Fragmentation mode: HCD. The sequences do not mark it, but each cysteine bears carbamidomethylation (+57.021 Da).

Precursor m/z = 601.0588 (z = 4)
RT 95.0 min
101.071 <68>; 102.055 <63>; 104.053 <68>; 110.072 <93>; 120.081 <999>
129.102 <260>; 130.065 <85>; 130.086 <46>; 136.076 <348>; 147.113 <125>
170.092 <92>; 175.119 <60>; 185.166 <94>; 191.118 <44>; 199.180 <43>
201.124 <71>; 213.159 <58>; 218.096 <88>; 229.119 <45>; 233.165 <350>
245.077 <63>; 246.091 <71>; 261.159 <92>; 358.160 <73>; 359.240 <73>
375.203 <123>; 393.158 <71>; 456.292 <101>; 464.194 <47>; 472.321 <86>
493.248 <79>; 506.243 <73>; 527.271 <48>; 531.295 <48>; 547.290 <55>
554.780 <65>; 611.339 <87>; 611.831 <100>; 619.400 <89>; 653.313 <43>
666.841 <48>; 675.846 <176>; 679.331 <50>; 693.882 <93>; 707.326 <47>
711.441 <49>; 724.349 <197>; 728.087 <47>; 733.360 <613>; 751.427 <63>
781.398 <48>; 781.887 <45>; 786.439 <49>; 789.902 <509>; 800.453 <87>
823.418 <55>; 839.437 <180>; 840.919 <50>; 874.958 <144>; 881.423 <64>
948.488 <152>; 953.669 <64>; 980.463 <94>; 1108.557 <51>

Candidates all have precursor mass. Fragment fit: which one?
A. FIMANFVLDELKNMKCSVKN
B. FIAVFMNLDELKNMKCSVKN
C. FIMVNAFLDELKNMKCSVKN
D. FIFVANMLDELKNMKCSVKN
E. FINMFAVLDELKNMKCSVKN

Choose E, FINMFAVLDELKNMKCSVKN. Matching the b and y ions to the spectrum gives 10 for A, 8 for B, 8 for C, 8 for D and 15 for E.

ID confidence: 0.99
Marked peaks: {"y8": 980.463, "y9": 1108.557, "y9^2": 554.780, "y11^2": 675.846, "y12^2": 733.360, "y13^2": 789.902, "y14^2": 839.437, "y15^2": 874.958, "y16^2": 948.488, "b2": 261.159, "b3": 375.203, "b4": 506.243, "b5": 653.313, "b6": 724.349, "b7": 823.418, "y11-18^2": 666.841, "b6-17": 707.326, "a2": 233.165, "internal-VL-28": 185.166, "internal-LD-28": 201.124, "internal-VL": 213.159, "internal-NM-28": 218.096, "internal-LD": 229.119, "internal-DE": 245.077, "internal-NM": 246.091, "internal-LDE": 358.160, "internal-NMF": 393.158, "internal-NMFA": 464.194, "imm. E": 102.055, "imm. M": 104.053, "imm. F": 120.081}